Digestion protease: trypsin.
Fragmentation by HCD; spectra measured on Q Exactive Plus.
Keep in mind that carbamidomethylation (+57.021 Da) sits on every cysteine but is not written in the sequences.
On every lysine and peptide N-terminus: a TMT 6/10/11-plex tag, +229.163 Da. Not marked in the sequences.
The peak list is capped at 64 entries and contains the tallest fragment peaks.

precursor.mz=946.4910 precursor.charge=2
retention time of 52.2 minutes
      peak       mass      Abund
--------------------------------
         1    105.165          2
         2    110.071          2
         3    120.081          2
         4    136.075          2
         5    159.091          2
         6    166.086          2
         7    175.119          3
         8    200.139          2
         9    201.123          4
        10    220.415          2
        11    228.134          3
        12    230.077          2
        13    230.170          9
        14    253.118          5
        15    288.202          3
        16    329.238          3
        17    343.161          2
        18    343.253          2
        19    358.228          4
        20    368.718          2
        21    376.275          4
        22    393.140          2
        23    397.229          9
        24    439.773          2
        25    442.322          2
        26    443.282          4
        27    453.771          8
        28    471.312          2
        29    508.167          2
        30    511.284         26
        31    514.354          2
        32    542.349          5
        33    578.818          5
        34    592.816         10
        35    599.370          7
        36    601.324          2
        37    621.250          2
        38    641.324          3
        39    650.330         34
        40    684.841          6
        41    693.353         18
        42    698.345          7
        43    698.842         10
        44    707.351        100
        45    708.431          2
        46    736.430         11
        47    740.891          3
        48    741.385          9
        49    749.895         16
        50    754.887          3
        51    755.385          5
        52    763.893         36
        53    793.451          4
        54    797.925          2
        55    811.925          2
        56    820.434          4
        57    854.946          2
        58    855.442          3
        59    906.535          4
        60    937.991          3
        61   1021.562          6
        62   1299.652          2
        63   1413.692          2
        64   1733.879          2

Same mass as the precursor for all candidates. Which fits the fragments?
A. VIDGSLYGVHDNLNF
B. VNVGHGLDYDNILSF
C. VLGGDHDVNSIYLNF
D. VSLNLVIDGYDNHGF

Chosen: B (VNVGHGLDYDNILSF). The b and y ion matches total 4 for A, 19 for B, 3 for C and 2 for D.

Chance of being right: 99%
Fragment matches:
166.086 → y(1)
253.118 → y(2)
329.238 → b(1)
443.282 → b(2)
542.349 → b(3)
599.370 → b(4)
736.430 → b(5)
793.451 → b(6)
906.535 → b(7)
453.771 → b(7)++
1021.562 → b(8)
511.284 → b(8)++
592.816 → b(9)++
1299.652 → b(10)
650.330 → b(10)++
1413.692 → b(11)
707.351 → b(11)++
763.893 → b(12)++
820.434 → b(13)++
641.324 → b(10)-H2O++
698.345 → b(11)-H2O++
698.842 → b(11)-NH3++
754.887 → b(12)-H2O++
755.385 → b(12)-NH3++
811.925 → b(13)-NH3++
854.946 → b(14)-H2O++
855.442 → b(14)-NH3++
514.354 → a(3)
708.431 → a(5)
200.139 → internal NI-CO
201.123 → internal LS
228.134 → internal NI
230.077 → internal DN
343.161 → internal DNI
393.140 → internal YDN
508.167 → internal DYDN
110.071 → H immonium
120.081 → F immonium
136.075 → Y immonium
230.170 → intact tag